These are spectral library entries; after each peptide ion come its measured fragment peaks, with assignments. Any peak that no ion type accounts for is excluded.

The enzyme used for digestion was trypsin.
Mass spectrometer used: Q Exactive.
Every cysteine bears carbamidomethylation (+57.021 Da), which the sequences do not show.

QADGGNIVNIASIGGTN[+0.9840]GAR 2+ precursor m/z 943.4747
172.11 | 5 "a2"; 175.12 | 18 "y1";
182.09 | 6 "b2-H2O"; 183.08 | 5 "b2-NH3";
200.10 | 4 "b2"; 200.14 | 3 "internal NI-CO";
228.13 | 5 "internal NI"; 303.18 | 100 "y3";
327.21 | 4 "internal NIV"; 344.12 | 12 "internal DGGN";
355.12 | 13 "b4-NH3"; 400.20 | 4 "y4-H2O";
412.15 | 8 "b5-NH3"; 418.20 | 21 "y4";
525.21 | 6 "b6-H2O"; 526.19 | 16 "b6-NH3";
633.29 | 13 "y7"; 639.27 | 18 "b7-NH3";
746.39 | 7 "y8"; 833.41 | 17 "y9";
904.45 | 31 "y10"; 934.47 | 5 "p-H2O++";
934.96 | 5 "p-NH3++"; 1017.52 | 11 "y11";
1131.57 | 52 "y12"; 1230.64 | 43 "y13"
Estimated confidence: 99%

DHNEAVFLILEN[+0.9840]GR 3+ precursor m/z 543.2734
102.06 | 3 "imm(E)"; 110.07 | 9 "imm(H)";
112.09 | 3 "imm(R-NH3)"; 120.08 | 86 "imm(F)";
158.09 | 10 "y1-NH3"; 175.12 | 18 "y1";
199.18 | 8 "internal LI-CO"; 215.11 | 4 "y2-NH3";
227.17 | 4 "internal LI"; 232.14 | 100 "y2";
252.11 | 4 "internal HN"; 253.09 | 18 "b2";
315.13 | 9 "internal NEA"; 330.14 | 4 "y3-NH3";
347.17 | 31 "y3"; 367.14 | 9 "b3";
459.19 | 3 "y4-NH3"; 476.21 | 36 "y4";
496.18 | 17 "b4"; 567.21 | 41 "b5";
589.30 | 50 "y5"; 638.29 | 3 "a6";
648.27 | 3 "b6-H2O"; 649.26 | 4 "b6-NH3";
666.29 | 55 "b6"; 702.38 | 24 "y6";
785.36 | 5 "a7"; 813.35 | 41 "b7";
926.44 | 5 "b8"
Estimated confidence: 99%